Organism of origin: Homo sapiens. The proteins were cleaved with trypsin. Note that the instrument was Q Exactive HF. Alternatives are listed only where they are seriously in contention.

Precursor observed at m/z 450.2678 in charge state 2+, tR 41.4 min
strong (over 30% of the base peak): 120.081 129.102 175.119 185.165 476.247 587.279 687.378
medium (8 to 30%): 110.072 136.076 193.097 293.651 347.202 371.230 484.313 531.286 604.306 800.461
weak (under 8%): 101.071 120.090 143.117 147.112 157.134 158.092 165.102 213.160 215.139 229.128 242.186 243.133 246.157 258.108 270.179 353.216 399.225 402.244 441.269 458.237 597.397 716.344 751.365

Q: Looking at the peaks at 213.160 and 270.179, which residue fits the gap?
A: Observed difference: 57.019. Matching residue: glycine (G). Residue mass: 57.021.

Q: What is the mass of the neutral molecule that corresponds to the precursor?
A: The expression (m/z − 1.00728) × 2 evaluates to 898.521 Da.

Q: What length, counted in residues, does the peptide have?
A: Peptide length = 8 residues.

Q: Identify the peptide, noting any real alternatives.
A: VLGVENLR
Conf.: 99%

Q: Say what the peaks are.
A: 175.119 -> y1, 402.244 -> y3, 531.286 -> y4, 687.378 -> y6, 800.461 -> y7, 213.160 -> b2, 270.179 -> b3, 158.092 -> y1-NH3, 185.165 -> a2, 242.186 -> a3, 441.269 -> precursor-H2O²⁺, 399.225 -> int. LGVE

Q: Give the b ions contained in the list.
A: b2 and b3.

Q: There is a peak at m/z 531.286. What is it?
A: That peak, m/z 531.286, is y4: the last 4 residues (ENLR), charge 1+.

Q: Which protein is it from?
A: Choline dehydrogenase, mitochondrial (CHDH, Q8NE62), residues 534 to 541.